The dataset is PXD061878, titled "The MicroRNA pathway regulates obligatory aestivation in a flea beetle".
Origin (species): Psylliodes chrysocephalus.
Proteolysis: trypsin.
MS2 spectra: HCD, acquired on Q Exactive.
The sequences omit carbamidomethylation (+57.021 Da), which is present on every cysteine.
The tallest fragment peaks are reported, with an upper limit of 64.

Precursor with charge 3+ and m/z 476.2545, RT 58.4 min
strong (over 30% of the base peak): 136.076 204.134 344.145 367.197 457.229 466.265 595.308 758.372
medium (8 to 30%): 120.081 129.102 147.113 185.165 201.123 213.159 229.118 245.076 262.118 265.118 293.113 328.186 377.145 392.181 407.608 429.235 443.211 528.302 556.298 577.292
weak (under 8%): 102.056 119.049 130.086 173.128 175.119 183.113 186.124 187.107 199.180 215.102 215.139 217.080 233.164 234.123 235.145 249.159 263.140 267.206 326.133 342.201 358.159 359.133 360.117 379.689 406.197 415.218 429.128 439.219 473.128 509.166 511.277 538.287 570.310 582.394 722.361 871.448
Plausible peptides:
#1 LVDEVIYEVYGK: very strong
Molecular formula: C67H103N13O21 | Calculated monoisotopic mass: 1425.7391 Da | Mass error: +1.8 ppm | Share of listed intensity explained: 84% | Source protein: Translationally-controlled tumor protein homolog (PSYICH_LOCUS9064, A0A9P0GB22) | Location: 22-33 | Species: Psylliodes chrysocephalus | Precursor neutral mass: 1425.742 Da | Order not fixed by the main ion series: L1-V2
Assignments: {"imm(E)": 102.056, "y1-H2O": 129.102, "y1-NH3": 130.086, "imm(Y)": 136.076, "y1": 147.113, "a2": 185.165, "y2-H2O": 186.124, "y2-NH3": 187.107, "EV-CO internal": 201.123, "y2": 204.134, "b2": 213.159, "VD internal": 215.102, "DE-CO internal": 217.080, "EV internal": 229.118, "VY-CO internal": 235.145, "DE internal": 245.076, "VY internal": 263.140, "YE-CO internal": 265.118, "YE internal": 293.113, "VDE-H2O internal": 326.133, "b3": 328.186, "EVI internal": 342.201, "VDE internal": 344.145, "y3": 367.197, "y6++": 379.689, "YEV internal": 392.181, "IYE internal": 406.197, "a4": 429.235, "b4-H2O": 439.219, "VDEV internal": 443.211, "b4": 457.229, "y4": 466.265, "a5": 528.302, "b5-H2O": 538.287, "b5": 556.298, "y5-H2O": 577.292, "y5": 595.308, "y6": 758.372, "y7": 871.448}